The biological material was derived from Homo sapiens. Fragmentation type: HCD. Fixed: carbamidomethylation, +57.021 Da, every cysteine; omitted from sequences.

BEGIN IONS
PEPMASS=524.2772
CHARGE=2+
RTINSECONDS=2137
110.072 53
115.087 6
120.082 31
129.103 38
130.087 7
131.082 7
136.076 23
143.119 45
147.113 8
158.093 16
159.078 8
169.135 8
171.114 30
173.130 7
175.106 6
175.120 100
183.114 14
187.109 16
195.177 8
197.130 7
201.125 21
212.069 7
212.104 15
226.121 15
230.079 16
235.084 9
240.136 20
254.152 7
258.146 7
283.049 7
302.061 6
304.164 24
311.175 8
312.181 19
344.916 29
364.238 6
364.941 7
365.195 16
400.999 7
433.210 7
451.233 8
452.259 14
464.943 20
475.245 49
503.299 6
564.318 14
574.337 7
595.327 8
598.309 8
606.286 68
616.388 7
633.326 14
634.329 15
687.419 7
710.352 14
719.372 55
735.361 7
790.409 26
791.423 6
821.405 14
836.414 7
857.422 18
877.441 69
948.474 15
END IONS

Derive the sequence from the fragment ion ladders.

Taking the precursor at m/z 524.2772 with its charge of 2+, we get a neutral mass of 1046.540 Da.

y ladder as read from the C-terminus, with water plus a proton (19.018) as the base:
y1 175.120: +156.102 = R
y2 312.181: +137.061 = H
y3 475.245: +163.064 = Y
y4 606.286: +131.041 = M
y5 719.372: +113.086 = L/I
y6 790.409: +71.037 = A
y7 877.441: +87.032 = S
y8 948.474: +71.033 = A
Interval from the last y ion to the full peptide (MH+): 99.07 = V

b ions read from the N-terminal end; the starting point is a proton (1.007):
b2 171.114: +170.107 = a gap consistent with A + V, or G + L/I
b3 258.146: +87.032 = S

With a calculated mass of 1046.533 Da, VASALMYHR is the matched peptide. The mass differences alone cannot distinguish L from I.

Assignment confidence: confident, 99%
Matched peaks:
* 175.120 = y1
* 312.181 = y2
* 475.245 = y3
* 606.286 = y4
* 719.372 = y5
* 790.409 = y6
* 877.441 = y7
* 948.474 = y8
* 171.114 = b2
* 258.146 = b3
* 158.093 = y1-NH3
* 240.136 = b3-H2O
* 311.175 = b4-H2O
* 143.119 = a2
* 131.082 = internal-AS-CO
* 159.078 = internal-AS
* 110.072 = imm(H)
* 136.076 = imm(Y)